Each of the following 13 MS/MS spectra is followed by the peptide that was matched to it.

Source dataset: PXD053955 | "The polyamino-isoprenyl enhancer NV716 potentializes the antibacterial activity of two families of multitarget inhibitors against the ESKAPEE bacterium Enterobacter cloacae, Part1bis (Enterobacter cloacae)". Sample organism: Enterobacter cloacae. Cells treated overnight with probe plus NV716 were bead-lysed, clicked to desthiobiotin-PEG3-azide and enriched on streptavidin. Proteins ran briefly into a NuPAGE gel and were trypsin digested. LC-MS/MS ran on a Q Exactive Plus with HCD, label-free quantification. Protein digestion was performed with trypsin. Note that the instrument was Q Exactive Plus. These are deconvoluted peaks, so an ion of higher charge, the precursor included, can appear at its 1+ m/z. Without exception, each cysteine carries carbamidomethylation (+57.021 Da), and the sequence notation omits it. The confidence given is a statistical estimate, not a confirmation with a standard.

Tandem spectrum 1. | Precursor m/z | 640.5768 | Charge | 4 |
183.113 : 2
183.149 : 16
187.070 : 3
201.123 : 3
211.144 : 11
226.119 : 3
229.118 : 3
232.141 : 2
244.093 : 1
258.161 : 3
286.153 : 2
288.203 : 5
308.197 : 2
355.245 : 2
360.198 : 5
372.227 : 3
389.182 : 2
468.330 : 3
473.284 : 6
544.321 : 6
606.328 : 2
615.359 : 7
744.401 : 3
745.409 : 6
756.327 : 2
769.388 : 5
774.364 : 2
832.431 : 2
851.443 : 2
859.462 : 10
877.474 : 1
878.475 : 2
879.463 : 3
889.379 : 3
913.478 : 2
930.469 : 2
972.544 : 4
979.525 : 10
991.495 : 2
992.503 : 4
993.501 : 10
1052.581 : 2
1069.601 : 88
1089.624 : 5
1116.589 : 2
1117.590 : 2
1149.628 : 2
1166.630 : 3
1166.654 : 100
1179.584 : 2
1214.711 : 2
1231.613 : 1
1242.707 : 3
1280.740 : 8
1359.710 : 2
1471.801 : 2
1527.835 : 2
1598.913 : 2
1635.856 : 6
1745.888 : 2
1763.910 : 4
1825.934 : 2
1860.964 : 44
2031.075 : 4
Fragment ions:
1860.96	y16
979.53	y9
1635.86	y14
769.39	y7
1763.91	y15
2031.08	y18
201.12	a2
229.12	b2
372.23	y4
1117.59	y10 M+1
1745.89	y15-H2O
1116.59	y10
606.33	y6
1359.71	y12
1231.61	y11
Sequence: LDNGEGLPQYIKDHPIYYAGPAK (prob. 99%)
Mass error: -1.0 ppm | Intensity explained: 20% | Measured neutral mass: 2558.278 Da

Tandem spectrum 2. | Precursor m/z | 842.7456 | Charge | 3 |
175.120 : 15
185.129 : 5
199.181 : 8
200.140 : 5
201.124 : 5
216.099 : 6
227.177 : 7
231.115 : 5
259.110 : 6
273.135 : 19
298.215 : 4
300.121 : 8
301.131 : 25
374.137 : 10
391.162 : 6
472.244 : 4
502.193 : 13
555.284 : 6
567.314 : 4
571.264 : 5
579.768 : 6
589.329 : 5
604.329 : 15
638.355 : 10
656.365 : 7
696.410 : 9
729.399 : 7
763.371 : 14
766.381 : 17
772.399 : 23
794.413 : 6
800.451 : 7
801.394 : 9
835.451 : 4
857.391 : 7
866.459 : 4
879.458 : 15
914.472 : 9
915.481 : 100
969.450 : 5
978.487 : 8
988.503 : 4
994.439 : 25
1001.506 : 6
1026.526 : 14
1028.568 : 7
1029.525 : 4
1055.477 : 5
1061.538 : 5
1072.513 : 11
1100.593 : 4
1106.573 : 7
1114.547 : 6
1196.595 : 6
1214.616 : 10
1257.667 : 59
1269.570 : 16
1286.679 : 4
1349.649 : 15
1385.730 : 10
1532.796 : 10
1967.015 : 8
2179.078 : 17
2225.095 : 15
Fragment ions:
1257.67	y10
994.44	b9
301.13	b2
273.14	a2
1269.57	b11
175.12	y1
1532.80	y12
1385.73	y11
801.39	y6
914.47	y7
978.49	b17-H2O 2+
857.39	b8
571.26	b10 2+
Sequence: HYTGTPAEHFQPFVLFTNYTR (prob. 90%)
Mass error: +0.9 ppm | Intensity explained: 30% | Measured neutral mass: 2525.215 Da

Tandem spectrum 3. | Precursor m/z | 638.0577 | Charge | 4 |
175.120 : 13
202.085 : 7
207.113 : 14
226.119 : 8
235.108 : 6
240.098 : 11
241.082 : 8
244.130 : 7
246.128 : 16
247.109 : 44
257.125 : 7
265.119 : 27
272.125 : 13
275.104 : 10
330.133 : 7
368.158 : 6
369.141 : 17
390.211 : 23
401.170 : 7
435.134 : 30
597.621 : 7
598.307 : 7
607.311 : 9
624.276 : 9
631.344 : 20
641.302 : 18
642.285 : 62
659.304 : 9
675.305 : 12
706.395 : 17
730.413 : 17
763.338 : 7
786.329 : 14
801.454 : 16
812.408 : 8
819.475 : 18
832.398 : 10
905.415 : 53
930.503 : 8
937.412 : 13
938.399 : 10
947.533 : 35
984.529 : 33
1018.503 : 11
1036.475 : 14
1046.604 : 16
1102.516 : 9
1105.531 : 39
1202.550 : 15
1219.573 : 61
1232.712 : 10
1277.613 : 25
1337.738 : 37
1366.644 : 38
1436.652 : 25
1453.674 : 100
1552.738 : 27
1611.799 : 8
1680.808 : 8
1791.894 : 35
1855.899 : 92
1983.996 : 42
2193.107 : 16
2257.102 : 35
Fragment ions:
1855.90	y16
1984.00	y17
1337.74	y12
1791.89	y16-CH4SO
947.53	y8
2257.10	y19
435.13	b3-H2O
265.12	a2
819.48	y7
706.40	y6
2193.11	y19-CH4SO
1046.60	y9
275.10	b2-H2O
930.50	y8-NH3
1611.80	y14
Sequence: EYCIKPM(ox)NCPGHVQIFNQGLK (prob. 90%)
Mass error: -0.3 ppm | Intensity explained: 31% | Measured neutral mass: 2548.202 Da

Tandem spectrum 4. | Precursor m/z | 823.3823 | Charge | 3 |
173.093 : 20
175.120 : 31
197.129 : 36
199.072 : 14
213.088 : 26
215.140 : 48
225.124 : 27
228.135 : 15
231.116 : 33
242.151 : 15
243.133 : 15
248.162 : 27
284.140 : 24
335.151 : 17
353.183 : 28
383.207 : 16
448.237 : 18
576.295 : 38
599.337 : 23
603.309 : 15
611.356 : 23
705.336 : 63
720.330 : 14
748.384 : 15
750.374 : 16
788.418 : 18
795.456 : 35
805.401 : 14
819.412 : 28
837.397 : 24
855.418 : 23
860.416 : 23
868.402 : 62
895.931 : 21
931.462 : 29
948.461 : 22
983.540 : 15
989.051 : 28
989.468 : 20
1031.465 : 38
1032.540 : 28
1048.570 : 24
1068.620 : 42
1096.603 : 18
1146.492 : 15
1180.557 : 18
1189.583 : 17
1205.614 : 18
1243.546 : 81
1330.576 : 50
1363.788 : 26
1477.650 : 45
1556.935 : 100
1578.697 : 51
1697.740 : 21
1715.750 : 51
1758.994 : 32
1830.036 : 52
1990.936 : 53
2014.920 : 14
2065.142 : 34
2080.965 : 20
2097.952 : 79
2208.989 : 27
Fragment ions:
1243.55	y9
2097.95	y16
705.34	y5
868.40	y6
1578.70	y12
1715.75	y13
1330.58	y10
215.14	a2
1477.65	y11
576.30	y4
1031.47	y7
175.12	y1
353.18	b3-H2O
225.12	b2-H2O
2208.99	y17-NH3
213.09	int. PD
284.14	int. PW
1697.74	y13-H2O
448.24	y3
335.15	y2
383.21	int. PWV
1146.49	y8
242.15	int. LQ
243.13	b2
Sequence: ELQPWVHTFSPDYYEQLCR (prob. 99%)
Mass error: -0.7 ppm | Intensity explained: 46% | Measured neutral mass: 2467.125 Da

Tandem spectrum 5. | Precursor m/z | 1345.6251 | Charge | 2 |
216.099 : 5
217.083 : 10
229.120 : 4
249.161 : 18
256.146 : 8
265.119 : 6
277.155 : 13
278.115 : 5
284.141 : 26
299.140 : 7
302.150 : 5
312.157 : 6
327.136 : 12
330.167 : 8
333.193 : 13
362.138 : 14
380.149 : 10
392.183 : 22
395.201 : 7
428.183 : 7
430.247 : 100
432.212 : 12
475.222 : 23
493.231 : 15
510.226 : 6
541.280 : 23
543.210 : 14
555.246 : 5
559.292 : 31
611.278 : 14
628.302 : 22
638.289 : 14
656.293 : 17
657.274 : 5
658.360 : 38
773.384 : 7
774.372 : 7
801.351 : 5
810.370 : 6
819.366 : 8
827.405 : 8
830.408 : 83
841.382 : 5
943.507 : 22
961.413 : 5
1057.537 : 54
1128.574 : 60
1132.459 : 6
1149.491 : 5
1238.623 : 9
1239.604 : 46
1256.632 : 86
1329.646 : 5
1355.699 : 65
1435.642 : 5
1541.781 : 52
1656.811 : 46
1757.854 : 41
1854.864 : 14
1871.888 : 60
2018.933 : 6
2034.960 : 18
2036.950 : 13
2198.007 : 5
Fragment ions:
430.25	y3
1256.63	y11
830.41	y7
1355.70	y12
1128.57	y10
1871.89	y16
1057.54	y9
1541.78	y13
1656.81	y14
1239.60	y11-NH3
1757.85	y15
658.36	y5
559.29	y4
284.14	int. PW
541.28	y4-H2O
475.22	b4-H2O
628.30	a5
392.18	b3
249.16	a2
2034.96	y17
656.29	b5
493.23	b4
543.21	int. DTYY
1854.86	y16-NH3
638.29	b5-H2O
362.14	int. DTY-H2O
333.19	y2
277.16	b2
327.14	int. YY
380.15	int. DTY
217.08	int. DT
1238.62	y11-H2O
256.15	int. PW-CO
819.37	b6
330.17	int. LDT
773.38	y6
428.18	int. TYY
299.14	int. YY-CO
1132.46	b9-NH3
312.16	int. LDT-H2O
265.12	int. TY
2198.01	y18
801.35	b6-H2O
216.10	int. NT
278.12	int. YN
229.12	int. LD
Sequence: YLDTYYNTDWVQANIGDVEPWK (prob. 99%)
Mass error: +0.7 ppm | Intensity explained: 89% | Measured neutral mass: 2689.236 Da

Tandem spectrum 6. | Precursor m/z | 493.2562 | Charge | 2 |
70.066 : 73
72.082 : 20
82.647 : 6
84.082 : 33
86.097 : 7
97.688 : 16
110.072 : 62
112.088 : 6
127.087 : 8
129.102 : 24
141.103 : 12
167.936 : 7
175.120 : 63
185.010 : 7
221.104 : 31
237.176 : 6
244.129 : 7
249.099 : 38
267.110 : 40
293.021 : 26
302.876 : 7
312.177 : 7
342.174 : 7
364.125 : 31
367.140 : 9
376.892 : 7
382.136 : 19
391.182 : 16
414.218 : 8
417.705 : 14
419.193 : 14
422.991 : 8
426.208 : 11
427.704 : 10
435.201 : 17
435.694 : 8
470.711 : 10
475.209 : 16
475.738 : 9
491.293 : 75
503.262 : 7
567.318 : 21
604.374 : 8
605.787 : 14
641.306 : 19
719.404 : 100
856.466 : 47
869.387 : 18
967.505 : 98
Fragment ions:
719.40	y6
491.29	y4
175.12	y1
110.07	Imm-H
856.47	y7
267.11	b2
249.10	b2-H2O
84.08	Imm-K-NH3
364.13	b3-H2O
382.14	b3
604.37	y5
86.10	Imm-L/I
112.09	Imm-R-NH3
Sequence: EHDISTKR (prob. 99%)
Mass error: -1.0 ppm | Intensity explained: 47% | Measured neutral mass: 984.498 Da

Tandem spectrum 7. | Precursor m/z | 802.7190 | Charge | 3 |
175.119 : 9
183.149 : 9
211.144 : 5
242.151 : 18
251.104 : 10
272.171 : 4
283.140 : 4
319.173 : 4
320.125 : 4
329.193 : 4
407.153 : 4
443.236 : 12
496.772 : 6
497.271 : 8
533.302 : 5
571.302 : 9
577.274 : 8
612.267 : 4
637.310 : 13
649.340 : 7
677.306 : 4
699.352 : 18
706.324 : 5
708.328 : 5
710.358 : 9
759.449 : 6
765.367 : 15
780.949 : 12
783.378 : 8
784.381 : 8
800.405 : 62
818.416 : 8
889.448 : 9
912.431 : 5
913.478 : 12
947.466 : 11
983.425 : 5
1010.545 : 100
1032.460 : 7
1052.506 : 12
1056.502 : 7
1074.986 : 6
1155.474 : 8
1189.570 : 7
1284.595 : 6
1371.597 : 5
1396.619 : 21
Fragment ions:
1010.55	y9
800.41	y7
1396.62	b12
242.15	b2
699.35	y6
913.48	y8
443.24	y4
947.47	b8
175.12	y1
183.15	int. PL-CO
571.30	y5
818.42	b7
577.27	int. PDHQV
783.38	y7-NH3
496.77	y9-H2O 2+
211.14	int. PL
272.17	y2
329.19	y3
Sequence: LQPDHQVEYDGNPLTQQNGPR (prob. 99%)
Mass error: -0.3 ppm | Intensity explained: 62% | Measured neutral mass: 2405.135 Da

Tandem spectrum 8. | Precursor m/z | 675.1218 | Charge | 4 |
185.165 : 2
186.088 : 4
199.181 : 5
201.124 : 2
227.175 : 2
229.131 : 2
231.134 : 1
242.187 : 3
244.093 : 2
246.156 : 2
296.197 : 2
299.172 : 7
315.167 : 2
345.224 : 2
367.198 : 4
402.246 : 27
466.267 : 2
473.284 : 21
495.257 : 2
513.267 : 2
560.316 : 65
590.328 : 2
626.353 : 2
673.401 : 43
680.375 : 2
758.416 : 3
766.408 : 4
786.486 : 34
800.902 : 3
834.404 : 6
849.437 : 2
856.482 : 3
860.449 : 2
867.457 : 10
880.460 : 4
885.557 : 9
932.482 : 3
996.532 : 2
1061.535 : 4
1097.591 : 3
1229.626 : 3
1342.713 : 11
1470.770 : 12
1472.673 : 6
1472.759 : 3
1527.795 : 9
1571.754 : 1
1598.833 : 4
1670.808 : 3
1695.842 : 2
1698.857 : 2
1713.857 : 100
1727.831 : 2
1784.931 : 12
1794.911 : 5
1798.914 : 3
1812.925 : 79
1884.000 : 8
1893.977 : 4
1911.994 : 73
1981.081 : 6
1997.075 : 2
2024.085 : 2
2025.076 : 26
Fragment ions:
1713.86	b17
1812.93	b18
1911.99	b19
560.32	y6
673.40	y7
786.49	y8
402.25	y4
2025.08	b20
473.28	y5
1784.93	a18
1470.77	b14
1342.71	b13
1527.80	b15
885.56	y9
1884.00	a19
299.17	int. LQG
834.40	b8
1794.91	b18-H2O
199.18	int. LI-CO
1061.54	b10
1598.83	b16
1893.98	b19-H2O
186.09	int. QG
1229.63	b12
242.19	b2
244.09	int. GAD
229.13	y2-NH3
1695.84	b17-H2O
590.33	b6
1997.08	a20
246.16	y2
315.17	int. SAGV
345.22	y3
227.18	int. LI
201.12	int. IS
Sequence: IKGFSGEDARPALQGADVVLISAGVAR (prob. 99%)
Mass error: -1.1 ppm | Intensity explained: 87% | Measured neutral mass: 2696.458 Da

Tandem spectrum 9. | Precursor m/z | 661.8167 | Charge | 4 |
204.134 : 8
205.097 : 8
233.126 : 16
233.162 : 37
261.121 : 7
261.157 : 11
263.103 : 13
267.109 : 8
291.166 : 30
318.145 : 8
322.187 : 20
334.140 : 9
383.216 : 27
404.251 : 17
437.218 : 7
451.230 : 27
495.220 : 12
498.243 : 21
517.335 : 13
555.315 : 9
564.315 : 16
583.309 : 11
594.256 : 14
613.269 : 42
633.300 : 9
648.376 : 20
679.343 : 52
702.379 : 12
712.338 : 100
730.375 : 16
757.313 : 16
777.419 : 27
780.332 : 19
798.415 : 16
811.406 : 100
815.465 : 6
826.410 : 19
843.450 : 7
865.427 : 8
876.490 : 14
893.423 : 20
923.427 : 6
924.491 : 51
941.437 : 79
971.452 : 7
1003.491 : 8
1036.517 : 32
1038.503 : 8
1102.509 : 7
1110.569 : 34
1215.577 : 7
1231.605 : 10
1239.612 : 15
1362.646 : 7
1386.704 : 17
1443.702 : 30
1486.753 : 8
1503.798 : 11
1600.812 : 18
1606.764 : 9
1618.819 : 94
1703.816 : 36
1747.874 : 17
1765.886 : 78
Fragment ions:
712.34	y6
811.41	y7
941.44	b8
679.34	b6
924.49	y8
613.27	y5
1703.82	y14
1110.57	y9
1443.70	y12
451.23	b4
383.22	y3
498.24	y4
322.19	b3
826.41	b7
780.33	int. PYGFEW
564.32	b5
798.42	a7
1239.61	y10
594.26	int. PYGFE
263.10	int. DF
495.22	int. HELD
1606.76	y13
334.14	int. GFE
318.15	int. PYG
205.10	y5 3+
267.11	int. HE
261.12	int. PY
923.43	b8-H2O
Sequence: ALHELDFDPYGFEWLVVDDHAR (prob. 99%)
Mass error: -0.6 ppm | Intensity explained: 55% | Measured neutral mass: 2643.238 Da

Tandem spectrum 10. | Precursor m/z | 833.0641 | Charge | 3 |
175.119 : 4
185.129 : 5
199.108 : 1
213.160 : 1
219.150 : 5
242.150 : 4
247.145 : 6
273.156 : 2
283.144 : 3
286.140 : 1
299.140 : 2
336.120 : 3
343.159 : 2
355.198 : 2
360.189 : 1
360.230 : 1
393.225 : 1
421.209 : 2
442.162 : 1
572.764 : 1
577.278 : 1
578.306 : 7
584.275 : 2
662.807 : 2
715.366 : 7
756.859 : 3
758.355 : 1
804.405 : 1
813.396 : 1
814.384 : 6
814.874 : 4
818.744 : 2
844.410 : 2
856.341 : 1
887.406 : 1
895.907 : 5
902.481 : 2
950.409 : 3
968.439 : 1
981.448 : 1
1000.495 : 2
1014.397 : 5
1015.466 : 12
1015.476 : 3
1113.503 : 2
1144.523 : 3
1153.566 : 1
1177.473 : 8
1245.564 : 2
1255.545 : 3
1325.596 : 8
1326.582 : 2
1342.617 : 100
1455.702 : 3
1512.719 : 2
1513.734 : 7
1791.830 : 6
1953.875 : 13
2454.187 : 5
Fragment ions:
1342.62	y12
1015.47	y9
1325.60	y12-NH3
578.31	y5
715.37	y6
185.13	b2
175.12	y1
1144.52	y10
1455.70	y13
662.81	y12-H2O 2+
1245.56	y11
844.41	y7
355.20	b4-H2O
393.23	y3
199.11	int. PT
572.76	y10 2+
442.16	int. YYD
Sequence: LASTRYYDALPTEGNEHGQAFR picked at isotope +1 (prob. 90%)
Intensity explained: 56% | Measured neutral mass: 2496.170 Da (M+1 peak)

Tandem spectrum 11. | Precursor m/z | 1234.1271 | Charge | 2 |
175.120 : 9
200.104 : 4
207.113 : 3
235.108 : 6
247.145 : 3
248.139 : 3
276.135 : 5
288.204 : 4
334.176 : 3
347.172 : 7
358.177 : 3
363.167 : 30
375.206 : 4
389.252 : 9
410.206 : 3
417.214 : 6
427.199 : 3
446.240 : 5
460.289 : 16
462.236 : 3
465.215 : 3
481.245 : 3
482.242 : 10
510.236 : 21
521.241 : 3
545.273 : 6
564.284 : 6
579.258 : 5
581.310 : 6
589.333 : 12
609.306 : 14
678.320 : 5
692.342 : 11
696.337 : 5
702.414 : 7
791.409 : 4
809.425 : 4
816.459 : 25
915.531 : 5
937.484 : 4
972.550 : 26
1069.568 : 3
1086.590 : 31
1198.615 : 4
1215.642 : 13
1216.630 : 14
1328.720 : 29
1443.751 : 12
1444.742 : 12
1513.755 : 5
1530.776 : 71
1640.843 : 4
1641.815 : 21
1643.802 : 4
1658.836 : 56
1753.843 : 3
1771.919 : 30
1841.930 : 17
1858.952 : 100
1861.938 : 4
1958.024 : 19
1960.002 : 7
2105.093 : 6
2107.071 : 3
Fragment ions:
1858.95	y17
1530.78	y14
1658.84	y15
1086.59	y10
363.17	b3
1771.92	y16
1328.72	y12
972.55	y9
816.46	y7
1641.82	y15-NH3
510.24	b4
1958.02	y18
1841.93	y17-NH3
460.29	y4
609.31	b5
1215.64	y11
1444.74	y13 M+1
1443.75	y13
589.33	y5
482.24	a4
175.12	y1
389.25	y3
702.41	y6
347.17	int. AQF
2105.09	y19
581.31	a5
235.11	b2
446.24	int. AQFV
696.34	b6
1513.76	y14-NH3
276.14	int. QF
915.53	y8
678.32	b6-H2O
1198.62	y11-NH3
375.21	int. QFV
791.41	b7-H2O
288.20	y2
200.10	int. AQ
937.48	b8
809.43	b7
247.15	int. FV
1069.57	y10-NH3
248.14	int. QF-CO
462.24	int. QFVS
334.18	int. FVS
207.11	a2
Sequence: YAQFVSLQSDLENGVNLEATIR (prob. 99%)
Mass error: +0.2 ppm | Intensity explained: 89% | Measured neutral mass: 2466.240 Da

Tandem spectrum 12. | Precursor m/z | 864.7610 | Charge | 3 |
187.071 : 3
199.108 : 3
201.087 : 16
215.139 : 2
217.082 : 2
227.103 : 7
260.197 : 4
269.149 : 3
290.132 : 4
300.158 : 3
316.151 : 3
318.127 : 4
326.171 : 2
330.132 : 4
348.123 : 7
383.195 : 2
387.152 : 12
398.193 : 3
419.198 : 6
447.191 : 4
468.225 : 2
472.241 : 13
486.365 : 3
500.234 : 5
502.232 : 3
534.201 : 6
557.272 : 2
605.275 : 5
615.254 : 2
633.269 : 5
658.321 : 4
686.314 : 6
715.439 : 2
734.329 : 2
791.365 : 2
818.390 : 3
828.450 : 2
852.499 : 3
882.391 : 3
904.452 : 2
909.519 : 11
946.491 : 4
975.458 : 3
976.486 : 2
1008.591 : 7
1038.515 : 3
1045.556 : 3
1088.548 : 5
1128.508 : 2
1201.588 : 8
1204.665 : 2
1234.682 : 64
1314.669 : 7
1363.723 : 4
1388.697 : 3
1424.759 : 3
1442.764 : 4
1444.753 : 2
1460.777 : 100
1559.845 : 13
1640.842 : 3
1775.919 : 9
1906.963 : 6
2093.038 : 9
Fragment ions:
1460.78	y13
1234.68	y11
201.09	b2
1559.85	y14
472.24	a5
387.15	b4
909.52	y8
1775.92	y16
2093.04	y18
227.10	int. PE
348.12	int. MTD
1008.59	y9
534.20	int. WMTD
686.31	b6
1906.96	y17
500.23	b5
318.13	int. WM
330.13	b3
290.13	int. WM-CO
1363.72	y12
447.19	int. MTDV
260.20	y2
1442.76	y13-H2O
658.32	a6
300.16	int. EGI
187.07	int. EG
1038.52	y18-NH3 2+
199.11	int. PE-CO
852.50	y7
316.15	int. TDV
486.37	y4
217.08	int. TD
326.17	int. VPE
715.44	y6
383.20	int. PEVG
Sequence: AEEGIWMTDVPEPEVGHNDLLIK (prob. 99%)
Mass error: +1.3 ppm | Intensity explained: 78% | Measured neutral mass: 2591.261 Da

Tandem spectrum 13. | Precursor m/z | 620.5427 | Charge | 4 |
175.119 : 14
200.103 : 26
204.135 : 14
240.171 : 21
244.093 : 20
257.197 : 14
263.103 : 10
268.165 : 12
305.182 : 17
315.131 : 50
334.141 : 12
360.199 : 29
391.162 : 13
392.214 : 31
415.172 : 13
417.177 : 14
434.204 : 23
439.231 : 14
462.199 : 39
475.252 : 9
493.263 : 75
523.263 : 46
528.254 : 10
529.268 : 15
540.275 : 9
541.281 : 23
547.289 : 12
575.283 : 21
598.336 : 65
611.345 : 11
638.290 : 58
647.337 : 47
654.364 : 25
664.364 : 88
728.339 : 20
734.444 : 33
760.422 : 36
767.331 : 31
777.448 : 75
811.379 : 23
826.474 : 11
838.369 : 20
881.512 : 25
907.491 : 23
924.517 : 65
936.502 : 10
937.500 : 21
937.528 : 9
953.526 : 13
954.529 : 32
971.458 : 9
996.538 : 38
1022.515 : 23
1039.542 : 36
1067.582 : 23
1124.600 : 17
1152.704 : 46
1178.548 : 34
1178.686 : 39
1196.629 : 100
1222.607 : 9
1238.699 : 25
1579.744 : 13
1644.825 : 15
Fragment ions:
638.29	y5
523.26	y4
1178.55	y11
767.33	y6
360.20	y3
811.38	b7-H2O
728.34	b6
838.37	y7
175.12	y1
415.17	b3
1579.74	y15
528.25	b4
971.46	b9
Sequence: NYHLAETAADSKPSGVAEDYANR (prob. 99%)
Mass error: +0.2 ppm | Intensity explained: 18% | Measured neutral mass: 2478.142 Da